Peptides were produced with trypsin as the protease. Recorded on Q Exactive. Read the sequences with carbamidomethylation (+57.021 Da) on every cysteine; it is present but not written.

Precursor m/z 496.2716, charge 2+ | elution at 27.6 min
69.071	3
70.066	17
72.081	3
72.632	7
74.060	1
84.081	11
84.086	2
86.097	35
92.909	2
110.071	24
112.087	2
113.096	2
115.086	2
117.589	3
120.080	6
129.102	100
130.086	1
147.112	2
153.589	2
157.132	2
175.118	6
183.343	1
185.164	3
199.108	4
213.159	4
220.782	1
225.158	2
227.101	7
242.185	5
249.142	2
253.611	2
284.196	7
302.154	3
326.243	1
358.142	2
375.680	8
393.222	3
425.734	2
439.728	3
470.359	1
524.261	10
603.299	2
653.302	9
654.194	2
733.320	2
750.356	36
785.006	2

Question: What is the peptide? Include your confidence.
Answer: {"LKPEMFAR": 0.99}

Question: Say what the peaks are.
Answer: 70.07 imm P, 84.08 imm K-NH3, 86.10 imm L/I, 112.09 imm R-NH3, 120.08 imm F, 175.12 y1, 225.16 b2-NH3, 242.19 b2, 358.14 int PEM, 375.68 y6²⁺, 393.22 y3, 439.73 y7²⁺, 524.26 y4, 653.30 y5, 750.36 y6

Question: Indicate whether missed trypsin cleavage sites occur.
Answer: No.

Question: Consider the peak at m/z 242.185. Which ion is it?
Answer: m/z 242.185, ion b2, the first 2 residues (LK), charge 1+.

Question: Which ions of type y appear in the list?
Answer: y1, y3, y4, y5, y6 and y7.

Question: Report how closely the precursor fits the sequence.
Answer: Error -3.5 ppm vs. calculated m/z 496.2733.